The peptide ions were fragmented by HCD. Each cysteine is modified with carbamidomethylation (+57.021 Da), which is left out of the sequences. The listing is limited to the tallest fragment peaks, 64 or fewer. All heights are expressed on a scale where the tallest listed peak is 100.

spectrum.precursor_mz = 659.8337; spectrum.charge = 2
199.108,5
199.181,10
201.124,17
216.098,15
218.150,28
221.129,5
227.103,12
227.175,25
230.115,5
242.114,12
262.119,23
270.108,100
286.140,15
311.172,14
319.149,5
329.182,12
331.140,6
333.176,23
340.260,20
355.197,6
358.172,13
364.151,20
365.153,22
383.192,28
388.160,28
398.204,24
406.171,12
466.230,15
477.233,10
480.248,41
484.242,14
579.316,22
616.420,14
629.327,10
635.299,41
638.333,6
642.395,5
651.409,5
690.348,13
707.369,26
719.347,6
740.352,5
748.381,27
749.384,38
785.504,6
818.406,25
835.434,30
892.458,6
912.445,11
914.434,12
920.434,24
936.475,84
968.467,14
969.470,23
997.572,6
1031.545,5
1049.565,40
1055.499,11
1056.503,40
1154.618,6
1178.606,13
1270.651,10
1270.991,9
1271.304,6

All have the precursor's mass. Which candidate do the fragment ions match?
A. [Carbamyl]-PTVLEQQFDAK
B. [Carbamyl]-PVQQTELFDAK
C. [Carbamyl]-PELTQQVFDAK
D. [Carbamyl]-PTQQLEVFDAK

(C)
Match counts for b and y ions: 5 for A, 4 for B, 13 for C and 7 for D.

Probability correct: 99%
Matched peaks:
218.150 y(2)
333.176 y(3)
480.248 y(4)
579.316 y(5)
707.369 y(6)
835.434 y(7)
936.475 y(8)
1049.565 y(9)
1178.606 y(10)
270.108 b(2)
383.192 b(3)
484.242 b(4)
740.352 b(6)
201.124 y(2)-17
690.348 y(6)-17
818.406 y(7)-17
1031.545 y(9)-18
466.230 b(4)-18
968.467 b(8)-18
969.470 b(8)-17
242.114 a(2)
355.197 a(3)
230.115 int. TQ
358.172 int. TQQ